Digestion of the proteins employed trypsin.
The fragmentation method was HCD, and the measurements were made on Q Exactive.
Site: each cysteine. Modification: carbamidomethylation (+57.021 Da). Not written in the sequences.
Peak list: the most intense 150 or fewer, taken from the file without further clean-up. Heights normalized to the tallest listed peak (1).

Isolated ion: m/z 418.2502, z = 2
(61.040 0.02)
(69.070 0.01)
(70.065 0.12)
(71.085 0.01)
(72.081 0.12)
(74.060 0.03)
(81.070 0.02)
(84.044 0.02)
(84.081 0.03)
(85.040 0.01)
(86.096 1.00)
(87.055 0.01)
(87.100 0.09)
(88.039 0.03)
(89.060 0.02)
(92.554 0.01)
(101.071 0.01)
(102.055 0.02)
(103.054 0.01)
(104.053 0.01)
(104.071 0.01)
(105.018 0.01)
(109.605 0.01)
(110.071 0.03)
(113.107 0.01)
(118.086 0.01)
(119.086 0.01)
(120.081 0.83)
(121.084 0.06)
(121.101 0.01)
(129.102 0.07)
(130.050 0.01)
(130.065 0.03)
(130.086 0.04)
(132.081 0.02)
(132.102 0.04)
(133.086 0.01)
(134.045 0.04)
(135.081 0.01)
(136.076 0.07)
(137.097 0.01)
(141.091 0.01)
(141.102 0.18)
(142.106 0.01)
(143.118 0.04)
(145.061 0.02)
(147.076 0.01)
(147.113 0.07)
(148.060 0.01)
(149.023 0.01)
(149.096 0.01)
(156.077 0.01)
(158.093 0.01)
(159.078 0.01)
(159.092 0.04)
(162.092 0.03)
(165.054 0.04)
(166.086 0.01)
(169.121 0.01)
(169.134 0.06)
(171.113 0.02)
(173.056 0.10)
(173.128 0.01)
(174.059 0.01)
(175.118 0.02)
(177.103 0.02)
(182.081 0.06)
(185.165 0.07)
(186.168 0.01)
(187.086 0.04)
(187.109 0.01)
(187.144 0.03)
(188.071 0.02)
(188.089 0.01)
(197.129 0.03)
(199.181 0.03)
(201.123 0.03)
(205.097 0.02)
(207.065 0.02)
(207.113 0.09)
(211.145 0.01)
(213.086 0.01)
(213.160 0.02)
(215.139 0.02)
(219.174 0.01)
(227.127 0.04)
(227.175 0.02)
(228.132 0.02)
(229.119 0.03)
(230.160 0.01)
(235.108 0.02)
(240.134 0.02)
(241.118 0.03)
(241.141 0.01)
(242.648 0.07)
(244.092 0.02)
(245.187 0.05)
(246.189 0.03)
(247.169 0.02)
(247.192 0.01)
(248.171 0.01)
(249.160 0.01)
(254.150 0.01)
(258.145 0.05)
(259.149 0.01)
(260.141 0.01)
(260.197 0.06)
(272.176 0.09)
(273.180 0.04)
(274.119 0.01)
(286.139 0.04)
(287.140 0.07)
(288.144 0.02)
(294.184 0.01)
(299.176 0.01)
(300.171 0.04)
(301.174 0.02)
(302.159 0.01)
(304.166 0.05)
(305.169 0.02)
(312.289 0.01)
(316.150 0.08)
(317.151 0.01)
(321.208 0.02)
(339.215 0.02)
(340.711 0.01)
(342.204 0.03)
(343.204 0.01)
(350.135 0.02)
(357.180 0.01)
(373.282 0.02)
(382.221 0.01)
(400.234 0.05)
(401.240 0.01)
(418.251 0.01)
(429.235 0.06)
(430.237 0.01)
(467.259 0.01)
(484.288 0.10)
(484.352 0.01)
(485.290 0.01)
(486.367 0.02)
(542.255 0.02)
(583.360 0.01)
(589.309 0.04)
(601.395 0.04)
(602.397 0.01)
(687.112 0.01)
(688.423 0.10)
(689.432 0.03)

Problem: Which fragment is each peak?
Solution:
| m/z | ion |
|---|---|
| 147.113 | y1 |
| 260.197 | y2 |
| 373.282 | y3 |
| 486.367 | y4 |
| 601.395 | y5 |
| 688.423 | y6 |
| 235.108 | b2 |
| 350.135 | b3 |
| 129.102 | y1-H2O |
| 130.086 | y1-NH3 |
| 207.113 | a2 |
| 418.251 | prec 2+ |
| 199.181 | internal-LL-CO |
| 201.123 | internal-DL-CO |
| 227.175 | internal-LL |
| 229.119 | internal-DL |
| 316.150 | internal-SDL |
| 342.204 | internal-DLL |
| 429.235 | internal-SDLL |
| 84.081 | K-NH3 immonium |
| 86.096 | L/I immonium |
| 88.039 | D immonium |
| 120.081 | F immonium |
| 87.100 | L/I immonium isotope |
| 121.084 | F immonium isotope |
| 317.151 | internal-SDL isotope |
| 343.204 | internal-DLL isotope |
| 430.237 | internal-SDLL isotope |
| 602.397 | y5 isotope |
| 689.432 | y6 isotope |

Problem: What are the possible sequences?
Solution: {"FSDLLIK": 0.95}

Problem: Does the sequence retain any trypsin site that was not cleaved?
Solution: None present.

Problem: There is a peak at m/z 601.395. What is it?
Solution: The ion at m/z 601.395 is y5, corresponding to the last 5 residues (DLLIK), charge 1+.

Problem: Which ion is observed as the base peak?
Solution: It is L/I immonium at m/z 86.096: the immonium ion of leucine or isoleucine.